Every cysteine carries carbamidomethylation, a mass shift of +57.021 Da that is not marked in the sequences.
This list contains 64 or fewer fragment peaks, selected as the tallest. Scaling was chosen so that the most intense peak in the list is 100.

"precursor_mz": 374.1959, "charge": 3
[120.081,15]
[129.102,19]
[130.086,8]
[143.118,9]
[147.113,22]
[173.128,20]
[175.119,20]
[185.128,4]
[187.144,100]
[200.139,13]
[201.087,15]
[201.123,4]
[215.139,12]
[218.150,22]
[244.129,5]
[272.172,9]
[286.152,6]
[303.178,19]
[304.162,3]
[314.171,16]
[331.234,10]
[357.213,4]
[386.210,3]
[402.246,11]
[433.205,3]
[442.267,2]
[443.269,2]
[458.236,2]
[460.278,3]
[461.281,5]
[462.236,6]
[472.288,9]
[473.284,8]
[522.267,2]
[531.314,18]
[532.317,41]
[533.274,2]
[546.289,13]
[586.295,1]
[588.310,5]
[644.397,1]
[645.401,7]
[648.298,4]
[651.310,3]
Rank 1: KDAFADAVQR (firm)
Modified residues: none; Chemical formula: C48H77N15O16; Monoisotopic mass: 1119.5673 Da; Error: -1.2 ppm; Bond coverage: 7 of 9; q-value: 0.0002; Stretches of unproven order: K1-D2, A3-F4
Fragment assignments: Imm-F (120.081), y1 (175.119), b2 (244.129), y2-NH3 (286.152), y2 (303.178), y3 (402.246), b4 (462.236), y4 (473.284), b5 (533.274), y5 (588.310), b6 (648.298)
Further peaks fit a co-eluting peptide: TLAEIAK [z=2] - y1 (147.113), b2 (215.139), y2 (218.150), y3 (331.234), y4 (460.278), y5 (531.314), y6 (644.397)

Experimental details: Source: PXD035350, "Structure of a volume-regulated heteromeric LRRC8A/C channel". The study covers Homo sapiens and Mus musculus. Proteins were proteolysed with trypsin. MS instrument: Orbitrap Exploris 480.